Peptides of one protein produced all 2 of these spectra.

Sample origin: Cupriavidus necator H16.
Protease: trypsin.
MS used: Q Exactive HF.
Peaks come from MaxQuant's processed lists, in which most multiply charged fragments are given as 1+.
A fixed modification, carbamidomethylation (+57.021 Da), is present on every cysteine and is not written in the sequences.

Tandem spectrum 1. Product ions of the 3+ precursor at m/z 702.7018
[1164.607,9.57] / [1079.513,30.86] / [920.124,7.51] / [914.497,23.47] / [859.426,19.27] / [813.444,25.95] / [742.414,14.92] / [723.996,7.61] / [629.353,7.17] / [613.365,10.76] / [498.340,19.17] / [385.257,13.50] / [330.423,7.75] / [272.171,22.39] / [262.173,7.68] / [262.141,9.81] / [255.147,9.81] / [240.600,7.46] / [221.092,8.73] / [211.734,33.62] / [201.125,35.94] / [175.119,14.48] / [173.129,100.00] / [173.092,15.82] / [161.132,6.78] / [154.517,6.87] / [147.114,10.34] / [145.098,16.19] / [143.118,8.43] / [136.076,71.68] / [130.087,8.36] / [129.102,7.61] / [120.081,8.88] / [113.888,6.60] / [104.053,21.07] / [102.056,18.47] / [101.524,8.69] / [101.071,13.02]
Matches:
1) IRDLMTEYGLTAEDILPR [99%]
Explained peaks:
[1164.607,9.57] unknown / [1079.513,30.86] b9 / [920.124,7.51] unknown / [914.497,23.47] y8 / [859.426,19.27] b7 / [813.444,25.95] y7 / [742.414,14.92] y6 / [723.996,7.61] unknown / [629.353,7.17] b5 / [613.365,10.76] y5 / [498.340,19.17] y4 / [385.257,13.50] y3 / [330.423,7.75] unknown / [272.171,22.39] y2 / [262.173,7.68] unknown / [262.141,9.81] unknown / [255.147,9.81] y2-NH3 / [240.600,7.46] unknown / [221.092,8.73] internal YG / [211.734,33.62] unknown / [201.125,35.94] unknown / [175.119,14.48] y1 / [173.129,100.00] unknown / [173.092,15.82] internal TA / [161.132,6.78] unknown / [154.517,6.87] unknown / [147.114,10.34] unknown / [145.098,16.19] internal TA-CO / [143.118,8.43] unknown / [136.076,71.68] Y immonium / [130.087,8.36] unknown / [129.102,7.61] unknown / [120.081,8.88] unknown / [113.888,6.60] unknown / [104.053,21.07] M immonium / [102.056,18.47] E immonium / [101.524,8.69] unknown / [101.071,13.02] unknown

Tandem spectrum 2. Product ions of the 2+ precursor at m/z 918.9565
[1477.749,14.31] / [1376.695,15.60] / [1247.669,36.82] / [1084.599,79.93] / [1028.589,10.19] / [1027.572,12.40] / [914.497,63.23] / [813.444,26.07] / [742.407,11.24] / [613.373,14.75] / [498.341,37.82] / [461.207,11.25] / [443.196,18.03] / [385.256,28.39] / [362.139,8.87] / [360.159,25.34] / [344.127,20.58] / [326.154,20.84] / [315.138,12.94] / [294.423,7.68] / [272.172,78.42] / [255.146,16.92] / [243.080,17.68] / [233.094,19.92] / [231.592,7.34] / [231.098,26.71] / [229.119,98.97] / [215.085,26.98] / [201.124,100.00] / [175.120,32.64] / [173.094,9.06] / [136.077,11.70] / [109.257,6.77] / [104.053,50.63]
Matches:
1) DLMTEYGLTAEDILPR [99%]
Explained peaks:
[1477.749,14.31] y13 / [1376.695,15.60] y12 / [1247.669,36.82] y11 / [1084.599,79.93] y10 / [1028.589,10.19] unknown / [1027.572,12.40] y9 / [914.497,63.23] y8 / [813.444,26.07] y7 / [742.407,11.24] y6 / [613.373,14.75] y5 / [498.341,37.82] y4 / [461.207,11.25] b4 / [443.196,18.03] b4-H2O / [385.256,28.39] y3 / [362.139,8.87] internal MTE / [360.159,25.34] b3 / [344.127,20.58] internal MTE-H2O / [326.154,20.84] unknown / [315.138,12.94] unknown / [294.423,7.68] unknown / [272.172,78.42] y2 / [255.146,16.92] y2-NH3 / [243.080,17.68] unknown / [233.094,19.92] internal MT / [231.592,7.34] unknown / [231.098,26.71] internal TE / [229.119,98.97] b2 / [215.085,26.98] internal MT-H2O / [201.124,100.00] a2 / [175.120,32.64] y1 / [173.094,9.06] internal TA / [136.077,11.70] Y immonium / [109.257,6.77] unknown / [104.053,50.63] M immonium

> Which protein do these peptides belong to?
H-NS histone family protein (H16_B2256, Q0JYY6).

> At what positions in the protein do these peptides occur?
IRDLMTEYGLTAEDILPR (33-50), DLMTEYGLTAEDILPR (35-50).

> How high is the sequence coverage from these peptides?
The protein has 102 residues and they cover 18 of them (18%).